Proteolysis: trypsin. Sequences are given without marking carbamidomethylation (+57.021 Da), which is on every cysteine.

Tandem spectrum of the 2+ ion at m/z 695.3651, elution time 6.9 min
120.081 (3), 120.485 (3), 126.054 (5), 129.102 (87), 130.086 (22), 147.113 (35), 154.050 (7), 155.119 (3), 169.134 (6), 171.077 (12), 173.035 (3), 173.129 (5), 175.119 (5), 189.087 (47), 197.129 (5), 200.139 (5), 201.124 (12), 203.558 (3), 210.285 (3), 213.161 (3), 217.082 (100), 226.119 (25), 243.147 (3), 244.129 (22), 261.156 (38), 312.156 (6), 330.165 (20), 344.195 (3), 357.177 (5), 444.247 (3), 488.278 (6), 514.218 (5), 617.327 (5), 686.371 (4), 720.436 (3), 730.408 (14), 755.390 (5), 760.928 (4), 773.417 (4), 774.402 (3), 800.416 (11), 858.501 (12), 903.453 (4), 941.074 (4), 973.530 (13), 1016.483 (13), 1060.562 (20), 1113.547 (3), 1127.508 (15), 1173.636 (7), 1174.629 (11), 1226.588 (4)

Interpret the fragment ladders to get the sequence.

Neutral mass 1388.716 Da (precursor m/z 695.3651, 2+).

From a start of water plus a proton (19.018), the y ions read from the C-terminal end:
y1 147.113: +128.095 = K
y2 261.156: +114.043 = N
y4 488.278: +227.122 = tentatively A + R, or L/I + N, or Q + V, order unknown
y5 617.327: +129.049 = E
y6 730.408: +113.081 = L/I
y7 858.501: +128.093 = K
y8 973.530: +115.029 = D
y9 1060.562: +87.032 = S
y10 1173.636: +113.074 = L/I
From: last y ion; to: whole peptide (MH+); difference: 216.09 = tentatively D + T, or E + S, order unknown

b series, read from the N-terminus, starting from a proton (1.007):
b2 217.082: +216.075 = tentatively D + T, or E + S, order unknown
b3 330.165: +113.083 = L/I
b(n) 1016.483: +686.318 = a stretch that the mass alone does not identify
Beyond the last b ion, up to the whole peptide (MH+, less water): 355.23 = a stretch that the mass alone does not identify

From b 1016.483, y 488.278 and the neutral mass: 114.03 = N
From b 1016.483, y 261.156 and the neutral mass: 113.09 = L/I

Result: <216.075>LSDKLENLNK, incomplete where a mass is shown. Mass does not tell L from I, so L stands for either.

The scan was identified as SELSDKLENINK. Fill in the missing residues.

The gap of 216.075 is SE, calculated 216.075.
Peptide mass: 1388.715 Da (calculated).

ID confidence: 0.99
Marked peaks: 217.08 is b2; 129.10 is y1-H2O; 189.09 is a2; 261.16 is y2; 147.11 is y1; 244.13 is y2-NH3; 130.09 is y1-NH3; 330.17 is b3; 1060.56 is y9; 730.41 is y6; 1016.48 is b9; 973.53 is y8; 201.12 is LS internal; 858.50 is y7; 1173.64 is y10; 312.16 is b3-H2O; 488.28 is y4; 173.13 is LS-CO internal; 755.39 is b7-H2O; 617.33 is y5; 514.22 is b5-H2O; 357.18 is LEN internal; 1226.59 is b11-NH3; 243.15 is y2-H2O; 444.25 is LSDK internal